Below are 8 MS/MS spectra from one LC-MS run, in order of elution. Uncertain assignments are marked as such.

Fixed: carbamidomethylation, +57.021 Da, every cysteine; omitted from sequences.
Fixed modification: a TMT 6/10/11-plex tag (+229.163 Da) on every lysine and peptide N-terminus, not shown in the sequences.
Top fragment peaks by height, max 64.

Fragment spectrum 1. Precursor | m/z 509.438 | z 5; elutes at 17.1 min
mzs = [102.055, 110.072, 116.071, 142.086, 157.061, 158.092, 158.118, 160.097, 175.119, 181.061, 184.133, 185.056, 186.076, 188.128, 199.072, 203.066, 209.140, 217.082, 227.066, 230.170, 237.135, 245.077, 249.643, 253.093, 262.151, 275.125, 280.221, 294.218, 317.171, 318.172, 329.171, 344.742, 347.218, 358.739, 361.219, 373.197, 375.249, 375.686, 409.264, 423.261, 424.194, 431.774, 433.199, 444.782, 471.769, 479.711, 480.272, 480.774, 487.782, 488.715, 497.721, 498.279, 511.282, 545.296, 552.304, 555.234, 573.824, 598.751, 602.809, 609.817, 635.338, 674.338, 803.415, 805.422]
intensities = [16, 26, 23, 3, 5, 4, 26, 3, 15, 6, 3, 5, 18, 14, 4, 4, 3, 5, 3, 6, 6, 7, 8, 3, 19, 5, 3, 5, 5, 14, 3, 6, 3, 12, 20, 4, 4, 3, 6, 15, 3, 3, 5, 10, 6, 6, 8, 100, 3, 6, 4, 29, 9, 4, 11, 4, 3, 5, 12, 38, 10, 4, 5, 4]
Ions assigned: 102.055 -> Imm-E, 110.072 -> Imm-H, 158.092 -> y1-NH3, 175.119 -> y1, 185.056 -> int. SD-H2O, 199.072 -> int. ES-H2O, 203.066 -> int. SD, 209.140 -> int. HV-CO, 217.082 -> int. ES, 227.066 -> int. ED-H2O, 230.170 -> whole tag, 237.135 -> int. HV, 245.077 -> int. ED, 249.643 -> y4^2+, 253.093 -> int. DH, 262.151 -> y2, 275.125 -> int. HH, 294.218 -> b1^2+, 318.172 -> y5^2+, 358.739 -> b2^2+, 361.219 -> y3, 375.686 -> y6^2+, 423.261 -> b3^2+, 424.194 -> y7-H2O^2+, 433.199 -> y7^2+, 471.769 -> b4-H2O^2+, 480.272 -> y4-H2O, 480.774 -> b4^2+, 488.715 -> y8-H2O^2+, 497.721 -> y8^2+, 498.279 -> y4, 552.304 -> b5^2+, 555.234 -> y9^2+, 598.751 -> y10^2+, 609.817 -> b6^2+, 635.338 -> y5, 674.338 -> b7^2+
ID: KEEDE(me)DESDEDDHHVSR (toss-up) / KEEDEDE(me)SDEDDHHVSR (long shot) / KEEDED(me)ESDEDDHHVSR (long shot)
Positional isomers that this scan does not fully resolve.
Measured neutral mass: 2542.154 Da

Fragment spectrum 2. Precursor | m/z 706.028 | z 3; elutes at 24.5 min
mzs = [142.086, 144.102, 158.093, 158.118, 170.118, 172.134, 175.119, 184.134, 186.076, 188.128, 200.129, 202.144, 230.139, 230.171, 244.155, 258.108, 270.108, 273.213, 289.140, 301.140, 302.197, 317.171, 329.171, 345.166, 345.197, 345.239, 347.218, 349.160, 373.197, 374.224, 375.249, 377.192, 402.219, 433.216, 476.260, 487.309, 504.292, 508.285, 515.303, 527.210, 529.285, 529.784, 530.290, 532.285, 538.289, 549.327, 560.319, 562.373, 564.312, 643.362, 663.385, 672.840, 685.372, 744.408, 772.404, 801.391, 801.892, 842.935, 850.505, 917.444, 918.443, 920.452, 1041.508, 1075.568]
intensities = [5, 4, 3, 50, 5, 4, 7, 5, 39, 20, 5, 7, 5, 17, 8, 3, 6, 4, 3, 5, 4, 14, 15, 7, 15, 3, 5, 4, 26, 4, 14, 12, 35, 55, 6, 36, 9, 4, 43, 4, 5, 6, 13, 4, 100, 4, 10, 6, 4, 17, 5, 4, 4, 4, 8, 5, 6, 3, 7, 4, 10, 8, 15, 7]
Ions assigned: 158.093 -> y1-NH3, 175.119 -> y1, 230.171 -> whole tag, 258.108 -> int. P(ox)GS, 270.108 -> int. PGD, 345.197 -> b1, 374.224 -> a2, 402.219 -> b2, 433.216 -> y5, 487.309 -> a3, 515.303 -> b3, 527.210 -> int. P(ox)GSPGD, 529.285 -> y9-H2O^2+, 529.784 -> y9-H2O^2+ isotope, 538.289 -> y9^2+, 643.362 -> int. DP(ox)GK, 672.840 -> y12^2+, 685.372 -> b5, 744.408 -> a6, 772.404 -> b6, 801.391 -> y15^2+, 801.892 -> y15^2+ isotope, 1041.508 -> b9, 1075.568 -> y9
ID: DGIP(ox)GSPGDP(ox)GKDGGSGR (toss-up)
Measured neutral mass: 2115.062 Da

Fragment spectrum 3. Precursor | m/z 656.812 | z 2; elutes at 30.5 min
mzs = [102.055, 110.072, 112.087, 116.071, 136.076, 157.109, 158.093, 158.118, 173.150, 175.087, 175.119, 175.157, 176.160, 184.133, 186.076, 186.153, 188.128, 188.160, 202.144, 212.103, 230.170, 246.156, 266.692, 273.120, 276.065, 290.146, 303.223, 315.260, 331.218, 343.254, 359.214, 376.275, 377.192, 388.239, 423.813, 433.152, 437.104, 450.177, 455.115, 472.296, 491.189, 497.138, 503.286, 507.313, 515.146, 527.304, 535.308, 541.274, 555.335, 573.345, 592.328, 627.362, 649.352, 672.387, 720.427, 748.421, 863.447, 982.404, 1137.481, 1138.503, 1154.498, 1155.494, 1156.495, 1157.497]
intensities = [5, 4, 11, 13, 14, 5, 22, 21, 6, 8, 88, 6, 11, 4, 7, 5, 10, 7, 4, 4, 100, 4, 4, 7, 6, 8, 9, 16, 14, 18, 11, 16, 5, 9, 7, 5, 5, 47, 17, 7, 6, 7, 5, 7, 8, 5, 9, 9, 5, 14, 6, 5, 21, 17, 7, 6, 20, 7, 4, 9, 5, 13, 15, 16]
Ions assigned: 112.087 -> Imm-R-NH3, 157.109 -> y1-H2O, 158.093 -> y1-NH3, 175.119 -> y1, 230.170 -> whole tag, 273.120 -> y2-NH3, 290.146 -> y2, 303.223 -> a1, 331.218 -> b1, 388.239 -> b2, 433.152 -> y3-NH3, 450.177 -> y3, 507.313 -> a3, 535.308 -> b3, 592.328 -> b4, 649.352 -> b5, 720.427 -> a6, 748.421 -> b6, 863.447 -> b7, 982.404 -> y9, 1138.503 -> b9
ID: TGFGGVN(deam)CDR (near certain)
Modifications: deamidation on N7 | Measured neutral mass: 1311.609 Da

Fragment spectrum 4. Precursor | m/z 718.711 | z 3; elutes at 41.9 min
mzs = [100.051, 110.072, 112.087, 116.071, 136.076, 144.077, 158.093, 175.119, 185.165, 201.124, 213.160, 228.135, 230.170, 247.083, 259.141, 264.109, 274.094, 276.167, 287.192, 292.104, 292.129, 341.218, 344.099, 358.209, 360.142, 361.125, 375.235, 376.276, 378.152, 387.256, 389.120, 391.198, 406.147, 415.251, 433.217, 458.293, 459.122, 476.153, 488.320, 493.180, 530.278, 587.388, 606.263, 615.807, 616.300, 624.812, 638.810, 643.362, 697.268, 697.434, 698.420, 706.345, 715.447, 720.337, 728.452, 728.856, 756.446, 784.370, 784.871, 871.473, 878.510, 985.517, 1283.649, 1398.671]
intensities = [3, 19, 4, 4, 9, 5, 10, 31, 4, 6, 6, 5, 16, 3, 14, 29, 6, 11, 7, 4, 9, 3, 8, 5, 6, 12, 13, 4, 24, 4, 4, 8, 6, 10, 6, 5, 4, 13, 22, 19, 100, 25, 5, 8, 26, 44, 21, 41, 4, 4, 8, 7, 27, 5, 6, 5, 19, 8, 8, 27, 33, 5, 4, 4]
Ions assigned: 110.072 -> Imm-H, 112.087 -> Imm-R-NH3, 136.076 -> Imm-Y, 158.093 -> y1-NH3, 175.119 -> y1, 185.165 -> int. VI-CO, 201.124 -> int. VT, 213.160 -> int. VI, 228.135 -> int. QV, 230.170 -> whole tag, 259.141 -> y2-NH3, 276.167 -> y2, 287.192 -> b1, 292.104 -> int. N(-nh3)GH, 292.129 -> int. YQ, 341.218 -> int. QVI, 358.209 -> y3-NH3, 375.235 -> y3, 387.256 -> a2, 391.198 -> int. YQV, 406.147 -> int. NN(-nh3)GH, 415.251 -> b2, 488.320 -> y4, 530.278 -> b3, 587.388 -> y5, 638.810 -> b10^2+, 643.362 -> b4, 697.434 -> y6-H2O, 698.420 -> y6-NH3, 715.447 -> y6, 720.337 -> b11^2+, 728.452 -> a5, 756.446 -> b5, 784.370 -> b12^2+, 784.871 -> b12^2+ isotope, 871.473 -> b6, 878.510 -> y7, 985.517 -> b7, 1283.649 -> y11, 1398.671 -> y12
ID: GQDLIDNN(-nh3)GHYQVIVTR (likely)
Measured neutral mass: 2153.111 Da

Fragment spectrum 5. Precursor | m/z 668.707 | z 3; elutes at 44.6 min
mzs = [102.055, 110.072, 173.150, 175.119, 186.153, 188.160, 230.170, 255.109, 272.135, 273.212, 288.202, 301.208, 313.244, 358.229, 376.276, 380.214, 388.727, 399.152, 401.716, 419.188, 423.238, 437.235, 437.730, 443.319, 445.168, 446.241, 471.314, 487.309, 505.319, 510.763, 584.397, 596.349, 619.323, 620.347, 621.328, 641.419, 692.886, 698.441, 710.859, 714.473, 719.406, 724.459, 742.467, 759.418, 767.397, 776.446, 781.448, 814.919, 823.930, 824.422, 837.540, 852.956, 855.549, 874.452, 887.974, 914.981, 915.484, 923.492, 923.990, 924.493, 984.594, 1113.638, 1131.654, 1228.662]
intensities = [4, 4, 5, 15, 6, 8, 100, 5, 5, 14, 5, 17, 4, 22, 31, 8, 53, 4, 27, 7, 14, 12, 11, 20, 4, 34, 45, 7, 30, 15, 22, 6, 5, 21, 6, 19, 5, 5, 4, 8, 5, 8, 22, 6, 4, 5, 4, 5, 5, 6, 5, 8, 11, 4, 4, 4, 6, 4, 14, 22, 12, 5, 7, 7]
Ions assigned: 102.055 -> Imm-E, 230.170 -> whole tag, 376.276 -> y1, 380.214 -> y4-NH3^2+, 388.727 -> y4^2+, 437.235 -> y5-H2O^2+, 437.730 -> y5-NH3^2+, 446.241 -> y5^2+, 487.309 -> y2-H2O, 505.319 -> y2, 510.763 -> y6^2+, 620.347 -> y3, 692.886 -> b8^2+, 759.418 -> y4-NH3, 776.446 -> y4, 814.919 -> b10^2+, 874.452 -> y5-NH3, 984.594 -> b5, 1113.638 -> b6, 1228.662 -> b7
ID: D(-h2o)NVKSEDRDEK (toss-up) / DNVKSED(-h2o)RDEK (long shot) / DNVKS(-h2o)EDRDEK (long shot)
Positional isomers that this scan does not fully resolve.
Measured neutral mass: 2003.099 Da

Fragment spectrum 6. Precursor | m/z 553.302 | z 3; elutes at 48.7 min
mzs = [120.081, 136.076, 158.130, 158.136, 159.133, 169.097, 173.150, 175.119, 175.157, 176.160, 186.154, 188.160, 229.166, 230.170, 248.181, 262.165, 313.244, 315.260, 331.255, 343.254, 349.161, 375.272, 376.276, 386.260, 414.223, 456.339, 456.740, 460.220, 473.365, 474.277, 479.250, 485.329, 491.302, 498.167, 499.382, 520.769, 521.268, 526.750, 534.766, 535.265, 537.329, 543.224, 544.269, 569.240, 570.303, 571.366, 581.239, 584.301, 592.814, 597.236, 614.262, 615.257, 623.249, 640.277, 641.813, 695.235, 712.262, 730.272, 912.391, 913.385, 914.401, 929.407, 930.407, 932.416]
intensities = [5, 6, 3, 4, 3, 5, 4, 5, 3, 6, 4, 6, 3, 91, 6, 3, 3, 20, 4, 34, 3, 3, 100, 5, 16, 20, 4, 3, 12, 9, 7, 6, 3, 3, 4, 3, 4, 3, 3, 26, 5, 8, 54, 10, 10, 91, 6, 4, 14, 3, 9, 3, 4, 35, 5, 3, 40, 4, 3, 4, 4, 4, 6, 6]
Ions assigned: 136.076 -> Imm-Y, 169.097 -> int. PA, 230.170 -> whole tag, 315.260 -> a1, 343.254 -> b1, 376.276 -> y1, 456.339 -> b2, 460.220 -> y5^2+, 535.265 -> y7-H2O^2+, 544.269 -> y7^2+, 571.366 -> b3, 712.262 -> int. PAYQVD(ca)
ID: ILDPAYQVDK + a calcium ion in place of two protons (+37.947 Da) (site open) (very likely)
Measured neutral mass: 1656.884 Da

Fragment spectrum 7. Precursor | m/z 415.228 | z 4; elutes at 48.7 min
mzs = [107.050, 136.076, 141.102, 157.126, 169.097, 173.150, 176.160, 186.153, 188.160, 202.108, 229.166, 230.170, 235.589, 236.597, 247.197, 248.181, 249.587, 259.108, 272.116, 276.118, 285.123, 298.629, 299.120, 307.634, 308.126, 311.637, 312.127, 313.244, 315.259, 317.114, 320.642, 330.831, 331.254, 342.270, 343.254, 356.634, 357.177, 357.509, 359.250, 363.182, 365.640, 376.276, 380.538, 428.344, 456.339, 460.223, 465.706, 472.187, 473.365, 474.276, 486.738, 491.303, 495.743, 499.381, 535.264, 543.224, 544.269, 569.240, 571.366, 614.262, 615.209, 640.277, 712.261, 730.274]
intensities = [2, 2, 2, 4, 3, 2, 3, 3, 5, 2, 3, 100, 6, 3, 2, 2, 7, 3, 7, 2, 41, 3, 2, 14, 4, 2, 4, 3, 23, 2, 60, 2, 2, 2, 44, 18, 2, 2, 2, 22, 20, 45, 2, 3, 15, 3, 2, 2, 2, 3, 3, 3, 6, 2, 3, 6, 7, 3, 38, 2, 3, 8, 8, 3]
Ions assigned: 136.076 -> Imm-Y, 230.170 -> whole tag, 315.259 -> a1, 343.254 -> b1, 359.250 -> y1-NH3, 376.276 -> y1, 428.344 -> a2, 456.339 -> b2, 460.223 -> y5^2+, 486.738 -> y6-H2O^2+, 495.743 -> y6^2+, 535.264 -> y7-H2O^2+, 544.269 -> y7^2+, 571.366 -> b3, 712.261 -> int. PAYQVD(ca)
ID: ILDPAYQVDK, carrying a calcium ion in place of two protons (+37.947 Da) at an undetermined site (very likely)
Measured neutral mass: 1656.883 Da

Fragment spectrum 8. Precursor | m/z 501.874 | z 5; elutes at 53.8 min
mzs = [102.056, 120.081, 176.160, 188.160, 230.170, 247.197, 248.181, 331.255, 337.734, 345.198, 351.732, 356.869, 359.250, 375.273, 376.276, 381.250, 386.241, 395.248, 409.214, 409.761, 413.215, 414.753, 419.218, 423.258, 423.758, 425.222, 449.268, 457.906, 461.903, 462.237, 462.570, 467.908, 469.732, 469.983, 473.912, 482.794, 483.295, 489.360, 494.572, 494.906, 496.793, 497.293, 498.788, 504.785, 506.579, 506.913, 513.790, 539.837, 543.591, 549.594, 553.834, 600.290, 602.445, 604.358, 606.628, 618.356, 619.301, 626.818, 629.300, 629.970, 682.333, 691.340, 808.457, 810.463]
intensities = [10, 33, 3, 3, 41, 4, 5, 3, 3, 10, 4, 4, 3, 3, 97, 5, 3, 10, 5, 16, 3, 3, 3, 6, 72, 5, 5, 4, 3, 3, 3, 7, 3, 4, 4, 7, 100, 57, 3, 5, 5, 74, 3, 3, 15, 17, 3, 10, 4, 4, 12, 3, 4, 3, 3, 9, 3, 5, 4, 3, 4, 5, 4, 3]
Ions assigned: no assignments
ID: no reliable match
Measured neutral mass: 2504.334 Da

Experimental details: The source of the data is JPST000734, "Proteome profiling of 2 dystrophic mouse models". Biological source: Mus musculus. Recorded for this sample: strain: C57BL/6 background; material: tibialis anterior muscle; health: mixed: healthy and Duchenne muscular dystrophy models; time: 16 weeks of age; multiplexed genotypes: wild type, mdx, mdx52 (3 mice each); fraction: IEF fraction 29. Digestion: trypsin. Instrument = Q Exactive; fragmentation = HCD.